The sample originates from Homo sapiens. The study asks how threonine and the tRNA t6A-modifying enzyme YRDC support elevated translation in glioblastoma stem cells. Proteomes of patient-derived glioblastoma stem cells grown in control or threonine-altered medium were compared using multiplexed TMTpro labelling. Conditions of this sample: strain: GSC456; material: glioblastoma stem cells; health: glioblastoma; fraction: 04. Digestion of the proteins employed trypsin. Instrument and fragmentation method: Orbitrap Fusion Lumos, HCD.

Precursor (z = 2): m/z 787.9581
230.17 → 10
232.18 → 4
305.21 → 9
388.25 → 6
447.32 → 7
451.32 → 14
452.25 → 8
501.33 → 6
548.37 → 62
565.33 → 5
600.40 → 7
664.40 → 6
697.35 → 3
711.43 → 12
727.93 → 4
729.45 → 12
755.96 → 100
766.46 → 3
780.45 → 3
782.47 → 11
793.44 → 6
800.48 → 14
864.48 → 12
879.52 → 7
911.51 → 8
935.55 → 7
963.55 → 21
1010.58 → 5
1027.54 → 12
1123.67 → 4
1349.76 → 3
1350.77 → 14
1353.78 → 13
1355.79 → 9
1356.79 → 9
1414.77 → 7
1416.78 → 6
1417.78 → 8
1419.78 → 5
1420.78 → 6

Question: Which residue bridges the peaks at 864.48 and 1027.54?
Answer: The gap is 163.06, which matches tyrosine (Y), residue mass 163.06.

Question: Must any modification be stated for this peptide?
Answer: Affirmative: a TMTpro tag on the N-terminus, oxidation on M1 and a TMTpro tag on K8.

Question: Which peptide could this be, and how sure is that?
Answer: [TMTpro]-M[Oxidation]IVEAYPK[TMTpro]
Confidence in the match: 99%

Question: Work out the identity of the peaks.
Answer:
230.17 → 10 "none"
232.18 → 4 "none"
305.21 → 9 "tag ion"
388.25 → 6 "none"
447.32 → 7 "none"
451.32 → 14 "y1"
452.25 → 8 "b1"
501.33 → 6 "b2-CH4SO"
548.37 → 62 "y2"
565.33 → 5 "b2"
600.40 → 7 "b3-CH4SO"
664.40 → 6 "b3"
697.35 → 3 "none"
711.43 → 12 "y3"
727.93 → 4 "none"
729.45 → 12 "b4-CH4SO"
755.96 → 100 "prec-CH4SO++"
766.46 → 3 "none"
780.45 → 3 "none"
782.47 → 11 "y4"
793.44 → 6 "b4"
800.48 → 14 "b5-CH4SO"
864.48 → 12 "b5"
879.52 → 7 "none"
911.51 → 8 "y5"
935.55 → 7 "none"
963.55 → 21 "b6-CH4SO"
1010.58 → 5 "y6"
1027.54 → 12 "b6"
1123.67 → 4 "y7"
1349.76 → 3 "none"
1350.77 → 14 "none"
1353.78 → 13 "none"
1355.79 → 9 "none"
1356.79 → 9 "none"
1414.77 → 7 "none"
1416.78 → 6 "none"
1417.78 → 8 "none"
1419.78 → 5 "none"
1420.78 → 6 "none"